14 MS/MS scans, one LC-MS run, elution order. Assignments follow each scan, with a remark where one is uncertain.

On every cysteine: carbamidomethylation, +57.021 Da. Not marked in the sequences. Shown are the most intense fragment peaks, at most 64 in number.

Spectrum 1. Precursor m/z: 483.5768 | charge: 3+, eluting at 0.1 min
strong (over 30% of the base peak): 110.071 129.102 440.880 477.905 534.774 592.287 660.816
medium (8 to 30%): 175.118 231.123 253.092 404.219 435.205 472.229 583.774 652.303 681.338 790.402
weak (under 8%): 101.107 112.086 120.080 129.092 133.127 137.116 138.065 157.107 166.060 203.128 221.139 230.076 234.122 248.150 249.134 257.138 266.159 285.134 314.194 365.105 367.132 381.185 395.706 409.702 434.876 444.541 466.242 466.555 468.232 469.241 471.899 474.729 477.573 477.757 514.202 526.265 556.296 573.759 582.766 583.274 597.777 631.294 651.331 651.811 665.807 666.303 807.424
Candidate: KHDNFPHNQRR - very strong, 99%
Modifications: none
Molecular formula: C61H93N25O17
Precursor neutral mass: 1447.709 Da
Interpreted peaks:
440.880	y10^3+
660.816	y10^2+
592.287	y9^2+
110.071	imm. H
534.774	y8^2+
477.905	precursor-17^3+
175.118	y1
652.303	y10-17^2+
583.774	y9-17^2+
253.092	internal HD
404.219	y6^2+
790.402	y6-17
477.573	precursor-18^3+
395.706	y6-17^2+
526.265	y8-17^2+
477.757	y7^2+
230.076	internal DN
266.159	b2
249.134	b2-17
120.080	imm. F
514.202	internal HDNF
101.107	a1
112.086	imm. R-17
807.424	y6
556.296	y4-17
651.811	y10-18^2+
367.132	internal HDN
469.241	y7-17^2+
314.194	y2-17
248.150	b2-18
381.185	b3
157.107	y1-18

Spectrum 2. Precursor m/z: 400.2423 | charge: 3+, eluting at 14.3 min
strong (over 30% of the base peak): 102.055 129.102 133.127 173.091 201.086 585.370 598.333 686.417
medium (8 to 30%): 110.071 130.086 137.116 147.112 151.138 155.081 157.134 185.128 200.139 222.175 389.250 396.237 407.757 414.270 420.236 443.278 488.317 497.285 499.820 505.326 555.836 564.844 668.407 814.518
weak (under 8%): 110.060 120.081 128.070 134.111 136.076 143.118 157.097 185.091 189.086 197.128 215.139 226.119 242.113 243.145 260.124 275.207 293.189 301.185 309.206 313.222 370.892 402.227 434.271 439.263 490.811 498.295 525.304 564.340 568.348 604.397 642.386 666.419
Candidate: AELAKTPVNKK - very strong, 99%
Modifications: none
Molecular formula: C53H95N15O16
Precursor neutral mass: 1197.705 Da
Interpreted peaks:
129.102	y1-18
173.091	a2
201.086	b2
585.370	y5
102.055	imm. E
686.417	y6
499.820	y9^2+
200.139	internal AK
147.112	y1
389.250	y3
668.407	y6-18
814.518	y7
130.086	y1-17
443.278	y8^2+
157.134	internal LA-28
414.270	internal LAKT
488.317	y4
407.757	y7^2+
185.128	internal LA
434.271	y8-18^2+
243.145	internal NK
313.222	internal LAK
197.128	internal PV
564.340	y10^2+
568.348	y5-17
439.263	internal PVNK
301.185	internal AKT
490.811	y9-18^2+
275.207	y2
293.189	y5^2+

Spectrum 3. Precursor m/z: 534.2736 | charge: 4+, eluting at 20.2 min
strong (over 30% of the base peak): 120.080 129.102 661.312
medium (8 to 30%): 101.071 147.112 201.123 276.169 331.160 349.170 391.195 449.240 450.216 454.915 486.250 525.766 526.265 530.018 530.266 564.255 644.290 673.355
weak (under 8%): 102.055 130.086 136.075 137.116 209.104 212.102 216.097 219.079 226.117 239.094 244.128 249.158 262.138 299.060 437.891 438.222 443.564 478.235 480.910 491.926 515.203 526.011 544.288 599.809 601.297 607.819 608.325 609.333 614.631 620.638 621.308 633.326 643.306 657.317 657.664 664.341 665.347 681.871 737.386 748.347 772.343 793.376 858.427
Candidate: FKDLEDKKVNQQPNTSDK - very strong, 99%
Modifications: none
Molecular formula: C91H148N26O33
Precursor neutral mass: 2133.065 Da
Interpreted peaks:
661.312	y6
129.102	y1-18
120.080	imm. F
331.160	y6^2+
530.266	precursor-17^4+ M+1
450.216	y4
449.240	b11^3+
564.255	y5
276.169	b2
147.112	y1
530.018	precursor-17^4+
101.071	imm. Q
673.355	b11^2+
644.290	y6-17
486.250	internal KDLE
349.170	y3
391.195	b3
515.203	internal PNTSD
130.086	y1-17
772.343	y7-17
212.102	internal PN
609.333	b10^2+
643.306	y6-18
262.138	y2
633.326	b5
748.347	b6
216.097	internal NT
491.926	b12^3+
226.117	internal QP
737.386	b12^2+
244.128	y2-18
621.308	y11-17^2+
858.427	b7-18
102.055	imm. E

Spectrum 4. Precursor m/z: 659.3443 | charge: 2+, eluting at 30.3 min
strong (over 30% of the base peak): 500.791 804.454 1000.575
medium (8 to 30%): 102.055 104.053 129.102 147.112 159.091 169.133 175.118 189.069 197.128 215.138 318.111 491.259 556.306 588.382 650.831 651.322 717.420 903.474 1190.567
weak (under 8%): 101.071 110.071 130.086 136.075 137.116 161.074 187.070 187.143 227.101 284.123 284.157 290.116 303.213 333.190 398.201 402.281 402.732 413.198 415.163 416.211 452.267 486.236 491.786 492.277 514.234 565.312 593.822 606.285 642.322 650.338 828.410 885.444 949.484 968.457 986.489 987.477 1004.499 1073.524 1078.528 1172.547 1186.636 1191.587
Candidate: MGEPVSESVVKR - very strong, 99%
Modifications: none
Molecular formula: C55H96N16O19S
Precursor neutral mass: 1316.674 Da
Interpreted peaks:
500.791	y9^2+
1000.575	y9
804.454	y7
189.069	b2
169.133	internal PV-28
318.111	b3
175.118	y1
588.382	y5
556.306	y10-18^2+
197.128	internal PV
104.053	imm. M
650.831	precursor-17^2+
717.420	y6
102.055	imm. E
593.822	y11^2+
187.070	internal GE
491.786	y9-18^2+
1186.636	y11
402.281	y3
650.338	precursor-18^2+
161.074	a2
284.123	internal GEP
514.234	b5
303.213	y2
565.312	y10^2+
290.116	a3
402.732	y7^2+
415.163	b4
284.157	internal PVS
452.267	y8^2+
492.277	y9-17^2+
413.198	internal EPVS
227.101	internal EP
486.236	a5

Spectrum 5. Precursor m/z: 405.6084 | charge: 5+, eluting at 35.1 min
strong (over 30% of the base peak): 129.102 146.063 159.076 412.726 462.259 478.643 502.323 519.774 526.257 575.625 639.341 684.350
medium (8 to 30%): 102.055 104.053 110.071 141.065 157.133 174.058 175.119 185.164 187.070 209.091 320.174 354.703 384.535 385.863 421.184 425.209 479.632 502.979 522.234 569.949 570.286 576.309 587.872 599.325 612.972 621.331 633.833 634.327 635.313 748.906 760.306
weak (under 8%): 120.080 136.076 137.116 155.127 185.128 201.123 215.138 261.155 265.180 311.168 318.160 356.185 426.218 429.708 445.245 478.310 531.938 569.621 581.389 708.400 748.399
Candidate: LGENDKTDLDVIRENHR - very strong, 99%
Modifications: none
Molecular formula: C83H138N28O31
Precursor neutral mass: 2023.006 Da
Interpreted peaks:
519.774	y8^2+
462.259	y7^2+
412.726	y6^2+
684.350	y11^2+
575.625	y14^3+
576.309	y9^2+
110.071	imm. H
175.119	y1
633.833	y10^2+
102.055	imm. E
748.906	y12^2+ M+1
748.399	y12^2+
426.218	y3
356.185	y5^2+

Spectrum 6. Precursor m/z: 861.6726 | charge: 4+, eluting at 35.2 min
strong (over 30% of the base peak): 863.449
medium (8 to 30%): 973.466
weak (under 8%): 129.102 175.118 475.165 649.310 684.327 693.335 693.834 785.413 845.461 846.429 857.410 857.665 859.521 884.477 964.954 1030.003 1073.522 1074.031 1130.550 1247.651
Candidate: AKATENGLVNGENSIPNGTRSENESLNQESKR - strong, 90%
Modifications: none
Molecular formula: C138H231N47O56
Precursor neutral mass: 3442.661 Da
Interpreted peaks:
973.466	y17^2+
649.310	y17^3+
684.327	b14-18^2+
175.118	y1
964.954	y17-17^2+
846.429	b17-18^2+
693.834	b14^2+ M+1
693.335	b14^2+
1130.550	y20^2+
884.477	b9
1074.031	y19^2+ M+1
857.410	b25^3+
1030.003	y18^2+
785.413	b8
1073.522	y19^2+

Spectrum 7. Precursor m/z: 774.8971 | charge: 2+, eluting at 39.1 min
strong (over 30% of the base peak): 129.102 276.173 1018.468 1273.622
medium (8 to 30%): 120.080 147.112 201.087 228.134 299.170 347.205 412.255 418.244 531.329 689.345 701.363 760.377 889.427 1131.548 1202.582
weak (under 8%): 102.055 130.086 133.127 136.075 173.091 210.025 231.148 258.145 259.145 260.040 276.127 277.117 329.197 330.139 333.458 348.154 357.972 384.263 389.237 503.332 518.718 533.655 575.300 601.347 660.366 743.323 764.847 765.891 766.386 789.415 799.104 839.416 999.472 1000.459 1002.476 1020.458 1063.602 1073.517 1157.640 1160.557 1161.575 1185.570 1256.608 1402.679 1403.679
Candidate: FKAALEEANGEIEK - very strong, 99%
Modifications: none
Molecular formula: C68H109N17O24
Precursor neutral mass: 1547.780 Da
Interpreted peaks:
129.102	y1-18
1273.622	b12
1018.468	y9
276.173	b2
1202.582	y11
1131.548	y10
120.080	imm. F
889.427	y8
531.329	b5
347.205	b3
701.363	y13^2+
760.377	y7
418.244	b4
147.112	y1
689.345	y6
201.087	internal EA
660.366	b6
766.386	precursor-17^2+
258.145	y2-18
173.091	internal EA-28
1000.459	y9-18
1160.557	b11
329.197	b3-18
389.237	y3
789.415	b7
765.891	precursor-18^2+
575.300	y5
259.145	b2-17
102.055	imm. E
1185.570	y11-17
1403.679	b13 M+1
1402.679	b13
503.332	a5
1256.608	b12-17
130.086	y1-17

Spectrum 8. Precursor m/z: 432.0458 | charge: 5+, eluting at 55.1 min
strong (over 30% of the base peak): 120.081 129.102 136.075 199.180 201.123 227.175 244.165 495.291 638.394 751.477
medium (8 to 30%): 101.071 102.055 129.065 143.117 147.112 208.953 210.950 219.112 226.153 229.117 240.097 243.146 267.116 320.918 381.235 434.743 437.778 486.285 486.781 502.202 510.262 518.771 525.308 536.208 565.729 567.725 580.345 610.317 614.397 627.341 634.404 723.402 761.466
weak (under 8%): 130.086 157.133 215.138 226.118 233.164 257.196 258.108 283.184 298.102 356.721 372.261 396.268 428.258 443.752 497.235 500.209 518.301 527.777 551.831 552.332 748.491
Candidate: QQKEIIEQGIDLFNKKPK - very strong, 99%
Modifications: none
Molecular formula: C97H162N26O29
Precursor neutral mass: 2155.193 Da
Interpreted peaks:
495.291	y8^2+
129.102	y1-18
120.081	imm. F
244.165	y2
381.235	y6^2+
610.317	b5-17
761.466	y6
437.778	y7^2+
614.397	y5
486.781	y8-17^2+
486.285	y8-18^2+
102.055	imm. E
226.153	y2-18
240.097	b2-17
147.112	y1
101.071	a1
723.402	b6-17
580.345	y10^2+
518.771	b9-18^2+
627.341	b5
497.235	b4-17
552.332	y9^2+ M+1
372.261	y3
551.831	y9^2+
527.777	b9^2+
130.086	y1-17

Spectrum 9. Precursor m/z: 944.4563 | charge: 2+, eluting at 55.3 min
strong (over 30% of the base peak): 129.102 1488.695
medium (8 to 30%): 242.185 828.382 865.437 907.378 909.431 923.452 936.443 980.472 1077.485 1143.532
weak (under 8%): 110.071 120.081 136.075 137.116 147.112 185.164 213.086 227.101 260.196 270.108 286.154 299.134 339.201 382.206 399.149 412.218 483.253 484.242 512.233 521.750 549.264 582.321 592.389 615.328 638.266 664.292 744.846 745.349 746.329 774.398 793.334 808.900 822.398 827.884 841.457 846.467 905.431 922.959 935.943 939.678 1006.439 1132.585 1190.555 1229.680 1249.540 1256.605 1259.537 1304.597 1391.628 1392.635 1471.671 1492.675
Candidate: [Carbamyl]-DLKPSNLAVNEDCELK - very strong, 99%
Modifications: carbamylation on the N-terminus
Molecular formula: C78H130N22O30S
Precursor neutral mass: 1886.898 Da
Interpreted peaks:
129.102	y1-18
1488.695	y13
865.437	y15^2+
242.185	y2-18
907.378	y7
936.443	precursor-17^2+ M+1
1077.485	y9
745.349	y13^2+ M+1
935.943	precursor-17^2+
1006.439	y8
808.900	y14^2+
744.846	y13^2+
147.112	y1
260.196	y2
549.264	y4
1190.555	y10
1471.671	y13-17
664.292	y5
1304.597	y11
382.206	b3-18
1392.635	y12 M+1
793.334	y6
582.321	internal PSNLAV
483.253	internal PSNLA
412.218	internal PSNL
299.134	internal PSN
1391.628	y12

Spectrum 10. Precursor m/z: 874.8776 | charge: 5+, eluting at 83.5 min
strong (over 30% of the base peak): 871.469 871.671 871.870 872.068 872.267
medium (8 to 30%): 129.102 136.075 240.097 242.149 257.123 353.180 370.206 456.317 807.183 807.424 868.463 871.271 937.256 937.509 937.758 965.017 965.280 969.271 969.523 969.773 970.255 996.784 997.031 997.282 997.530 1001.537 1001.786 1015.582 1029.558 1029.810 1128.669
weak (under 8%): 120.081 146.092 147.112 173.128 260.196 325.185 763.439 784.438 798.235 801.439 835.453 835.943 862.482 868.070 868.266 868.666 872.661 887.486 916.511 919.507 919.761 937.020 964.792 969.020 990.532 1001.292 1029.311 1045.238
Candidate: QQLQQAEEALVAKQEVIDKLKEEAEQHKIVMETVPVLK - weak, 60%
Precursor neutral mass: 4369.352 Da
Interpreted peaks:
871.870	precursor-17^5+ M+2
871.671	precursor-17^5+ M+1
872.068	precursor-17^5+ M+3
871.469	precursor-17^5+
240.097	b2-17
871.271	precursor-18^5+
353.180	b3-17
257.123	b2
456.317	y4
1128.669	y10
129.102	y1-18
1015.582	y9
370.206	b3
990.532	y17^2+
916.511	y8
260.196	y2
147.112	y1

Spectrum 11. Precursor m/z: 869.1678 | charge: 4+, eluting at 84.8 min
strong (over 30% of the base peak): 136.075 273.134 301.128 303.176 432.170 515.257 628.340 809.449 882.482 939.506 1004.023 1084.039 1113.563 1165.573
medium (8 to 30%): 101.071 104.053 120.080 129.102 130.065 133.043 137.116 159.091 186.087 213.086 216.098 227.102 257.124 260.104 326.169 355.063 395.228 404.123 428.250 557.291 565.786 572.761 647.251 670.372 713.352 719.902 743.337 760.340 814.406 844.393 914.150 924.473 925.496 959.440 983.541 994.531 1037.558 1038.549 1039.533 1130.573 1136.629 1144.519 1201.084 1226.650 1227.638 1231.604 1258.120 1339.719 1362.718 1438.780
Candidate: NWMSQLQANAYCENPDIVLIGNKADLPDQR - very strong, 99%
Modifications: only the fixed ones
Molecular formula: C149H233N43O49S2
Precursor neutral mass: 3472.642 Da
Interpreted peaks:
303.176	y2
136.075	imm. Y
882.482	y16^2+
301.128	b2
273.134	a2
628.340	y5
1113.563	y10
1084.039	y19^2+
515.257	y4
432.170	b3
1165.573	y20^2+
1004.023	y18^2+
939.506	y17^2+
1144.519	b10
428.250	internal KADL
186.087	internal AN
326.169	internal PDI
760.340	b6
1226.650	y11
1339.719	y12
814.406	y7
133.043	imm. C(cam)
101.071	imm. Q
159.091	imm. W
647.251	b5
670.372	y12^2+
404.123	internal CEN
959.440	b8
216.098	internal SQ
104.053	imm. M
213.086	internal PD
1438.780	y13
257.124	internal ANA
719.902	y13^2+
557.291	y10^2+
1258.120	y22^2+
1201.084	y21^2+

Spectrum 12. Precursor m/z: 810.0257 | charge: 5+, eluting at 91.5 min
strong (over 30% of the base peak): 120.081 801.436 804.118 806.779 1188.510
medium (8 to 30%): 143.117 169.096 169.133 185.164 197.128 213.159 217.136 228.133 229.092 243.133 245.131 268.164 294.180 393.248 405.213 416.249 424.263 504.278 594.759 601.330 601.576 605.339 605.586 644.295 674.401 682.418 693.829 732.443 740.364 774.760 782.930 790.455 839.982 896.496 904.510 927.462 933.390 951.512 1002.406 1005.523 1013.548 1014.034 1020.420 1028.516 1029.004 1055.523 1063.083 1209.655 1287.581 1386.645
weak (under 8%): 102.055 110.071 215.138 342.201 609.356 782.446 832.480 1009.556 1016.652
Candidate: AFGPSETNESPAVVLEPPVVSM[Oxidation]EVSEPHILETLKPATK - strong, 90%
Modifications: oxidation on M22
Molecular formula: C180H289N43O60S
Precursor neutral mass: 4045.092 Da
Interpreted peaks:
806.779	y22^3+
120.081	imm. F
1188.510	b12
1287.581	b13
1020.420	b10
1013.548	y18^2+
1002.406	b10-18
933.390	b9
1386.645	b14
674.401	y12^2+
1063.083	y19^2+
1209.655	y22^2+
294.180	internal PPV
268.164	internal PAV
896.496	y16^2+
416.249	y4
393.248	internal PPVV
609.356	internal PAVVLE
110.071	imm. H
342.201	internal VLE
102.055	imm. E
782.446	y14^2+
1009.556	y28^3+

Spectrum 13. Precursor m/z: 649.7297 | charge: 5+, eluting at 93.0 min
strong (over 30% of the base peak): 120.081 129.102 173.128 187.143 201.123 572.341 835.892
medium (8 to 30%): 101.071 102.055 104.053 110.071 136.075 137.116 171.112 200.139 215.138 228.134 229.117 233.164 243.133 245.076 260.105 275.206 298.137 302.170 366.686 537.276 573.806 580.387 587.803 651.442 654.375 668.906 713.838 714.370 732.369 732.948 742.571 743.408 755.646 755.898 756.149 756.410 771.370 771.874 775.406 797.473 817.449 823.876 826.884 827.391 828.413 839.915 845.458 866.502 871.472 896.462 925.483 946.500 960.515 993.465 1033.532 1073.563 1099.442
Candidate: SITPPSHVVDLLDSIEDMDLCHVVPAEKK - strong, 90%
Modifications: only the fixed ones
Molecular formula: C141H230N36O47S2
Precursor neutral mass: 3243.612 Da
Interpreted peaks:
173.128	a2
201.123	b2
835.892	y14^2+
572.341	y5
129.102	y1-18
102.055	imm. E
771.874	y13^2+ M+1
771.370	y13^2+
104.053	imm. M
827.391	y14-17^2+
302.170	b3
110.071	imm. H
654.375	y6-17
298.137	internal PAE
993.465	y17^2+
275.206	y2
573.806	b11^2+
1033.532	b10
826.884	y14-18^2+

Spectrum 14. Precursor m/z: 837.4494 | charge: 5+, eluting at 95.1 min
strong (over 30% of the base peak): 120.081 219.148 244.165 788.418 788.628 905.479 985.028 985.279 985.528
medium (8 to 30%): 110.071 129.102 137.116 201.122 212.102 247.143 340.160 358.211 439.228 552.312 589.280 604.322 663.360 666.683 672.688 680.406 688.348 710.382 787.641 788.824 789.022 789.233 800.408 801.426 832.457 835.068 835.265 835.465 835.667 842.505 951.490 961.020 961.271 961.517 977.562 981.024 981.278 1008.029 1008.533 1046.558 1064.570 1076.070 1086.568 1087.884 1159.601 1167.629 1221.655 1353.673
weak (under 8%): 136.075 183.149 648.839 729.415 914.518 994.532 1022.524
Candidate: VFPNQVLKPFLEDSKYQNLLPLFVGHNMLLVSEEPK - strong, 90%
Modifications: none
Molecular formula: C196H304N46O53S
Precursor neutral mass: 4182.211 Da
Interpreted peaks:
219.148	a2
120.081	imm. F
905.479	y16^2+
244.165	y2
247.143	b2
129.102	y1-18
340.160	internal PNQ
110.071	imm. H
439.228	internal PNQV
1008.533	b17-18^2+
1086.568	y28^3+
589.280	y5
801.426	y7
552.312	internal PNQVL
1159.601	y10
1353.673	y12
1046.558	precursor^4+
688.348	y6
800.408	y14^2+
680.406	internal PNQVLK
358.211	internal PFL
648.839	y11^2+
914.518	y8
136.075	imm. Y

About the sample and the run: The sample analysed here came from Homo sapiens. The sample: extract: whole proteome; method: triplex SILAC (light/medium/heavy), basic reversed-phase fractionation, Q Exactive; silac mix: light lenalidomide 1 uM, medium lenalidomide 10 uM, heavy DMSO; fraction: 15. The peptides come from proteins digested with trypsin. Ions fragmented via HCD.